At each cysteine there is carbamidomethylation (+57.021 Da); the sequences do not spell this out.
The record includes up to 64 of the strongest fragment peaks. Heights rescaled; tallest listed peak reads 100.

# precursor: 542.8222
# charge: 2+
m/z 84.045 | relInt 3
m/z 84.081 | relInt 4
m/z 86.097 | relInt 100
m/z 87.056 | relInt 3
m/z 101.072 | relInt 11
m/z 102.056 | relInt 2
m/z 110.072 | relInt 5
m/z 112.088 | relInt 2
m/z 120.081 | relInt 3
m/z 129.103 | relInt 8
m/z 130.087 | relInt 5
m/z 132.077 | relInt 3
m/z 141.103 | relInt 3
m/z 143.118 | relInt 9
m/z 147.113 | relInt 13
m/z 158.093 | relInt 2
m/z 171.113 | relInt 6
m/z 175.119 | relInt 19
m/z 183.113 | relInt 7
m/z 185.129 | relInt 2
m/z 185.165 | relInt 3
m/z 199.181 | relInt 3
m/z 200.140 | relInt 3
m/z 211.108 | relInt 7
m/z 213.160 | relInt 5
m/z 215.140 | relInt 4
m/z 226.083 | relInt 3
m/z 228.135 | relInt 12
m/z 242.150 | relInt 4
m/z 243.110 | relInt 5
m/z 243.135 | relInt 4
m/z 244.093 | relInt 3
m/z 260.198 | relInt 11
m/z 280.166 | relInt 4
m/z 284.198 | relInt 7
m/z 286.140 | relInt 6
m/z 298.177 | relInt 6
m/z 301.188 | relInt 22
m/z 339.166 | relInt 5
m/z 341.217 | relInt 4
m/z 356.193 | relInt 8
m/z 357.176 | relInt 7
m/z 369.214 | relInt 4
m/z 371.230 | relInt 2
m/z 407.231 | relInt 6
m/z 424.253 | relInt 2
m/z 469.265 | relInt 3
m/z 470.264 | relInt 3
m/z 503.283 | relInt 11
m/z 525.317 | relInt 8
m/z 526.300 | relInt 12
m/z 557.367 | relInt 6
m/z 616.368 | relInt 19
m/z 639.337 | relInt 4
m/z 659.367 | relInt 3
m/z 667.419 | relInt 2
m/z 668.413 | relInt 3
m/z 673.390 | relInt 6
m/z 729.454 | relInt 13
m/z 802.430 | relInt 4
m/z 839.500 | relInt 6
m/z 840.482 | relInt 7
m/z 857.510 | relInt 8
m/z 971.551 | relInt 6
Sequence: LNQLLNEIK, 0.99
Error: +1.0 ppm; Backbone bonds with an ion: 7 of 8; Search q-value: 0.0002; Protein match: ESAT-6-like protein (SRIMR7_10670, A0ABY3YXV3); Residues: 55-63; Species: Streptomyces rimosus; Measured neutral mass: 1083.630 Da
Fragment ions:
m/z 86.097: Imm-L/I
m/z 616.368: y5
m/z 729.454: y6
m/z 147.113: y1
m/z 228.135: b2
m/z 503.283: y4
m/z 260.198: y2
m/z 101.072: Imm-Q
m/z 356.193: b3
m/z 857.510: y7
m/z 129.103: y1-H2O
m/z 357.176: internal LNE
m/z 211.108: b2-NH3
m/z 840.482: y7-NH3
m/z 971.551: y8
m/z 839.500: y7-H2O
m/z 243.110: internal NQ
m/z 339.166: b3-NH3
m/z 130.087: y1-NH3
m/z 242.150: internal QL
m/z 243.135: internal EI
m/z 341.217: internal LLN
m/z 84.081: Imm-K-NH3
m/z 215.140: internal EI-CO
m/z 470.264: internal LLNE
m/z 84.045: Imm-E-H2O
m/z 200.140: a2
m/z 244.093: internal NE
m/z 87.056: Imm-N
m/z 226.083: internal NE-H2O
m/z 371.230: y3-H2O
m/z 102.056: Imm-E

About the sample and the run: The origin of the sample is Streptomyces rimosus subsp. rimosus. Conditions of this sample: material: cells. Protease: trypsin. Instrument: Q Exactive HF. Fragments with a clear isotope pattern were recalculated as singly charged ions.